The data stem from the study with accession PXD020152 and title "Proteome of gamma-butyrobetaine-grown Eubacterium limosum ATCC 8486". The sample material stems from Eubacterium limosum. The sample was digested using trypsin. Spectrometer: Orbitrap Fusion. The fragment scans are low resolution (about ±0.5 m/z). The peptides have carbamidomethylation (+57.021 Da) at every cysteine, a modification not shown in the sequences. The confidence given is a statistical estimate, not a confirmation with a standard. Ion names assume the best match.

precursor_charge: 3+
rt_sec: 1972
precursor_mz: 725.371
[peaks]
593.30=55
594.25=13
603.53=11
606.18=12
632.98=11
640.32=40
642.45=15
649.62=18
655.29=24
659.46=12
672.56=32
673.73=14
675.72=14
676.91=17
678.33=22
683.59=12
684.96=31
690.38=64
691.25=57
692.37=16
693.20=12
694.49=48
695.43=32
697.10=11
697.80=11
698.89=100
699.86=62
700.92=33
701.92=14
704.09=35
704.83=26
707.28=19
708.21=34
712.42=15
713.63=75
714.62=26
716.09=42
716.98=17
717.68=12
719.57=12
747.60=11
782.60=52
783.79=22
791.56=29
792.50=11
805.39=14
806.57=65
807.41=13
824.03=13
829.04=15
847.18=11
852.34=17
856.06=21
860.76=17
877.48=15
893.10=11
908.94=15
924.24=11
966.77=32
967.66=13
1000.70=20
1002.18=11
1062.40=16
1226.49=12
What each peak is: y5 (593.30), y5 isotope (594.25), b12++ (649.62), b13++ (684.96), y13++ (694.49), p-H2O+++ (719.57), b15++ (791.56), y7 (806.57), y7 isotope (807.41), y15++ (824.03), b16++ (856.06), y8 (877.48), y18++ (966.77), b19++ (1000.70), y10 (1062.40)
Matches:
- EIATLKMPDLNAANVESAMR (prob. 0.99)
Calculated mass: 2173.0871 Da
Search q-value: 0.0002
Species: Eubacterium limosum
Precursor neutral mass: 2173.091 Da
Order not fixed by the main ion series: E1-I2, A3-L5, K6-M7, P8-L10, N11-A12, N14-V15, S17-M19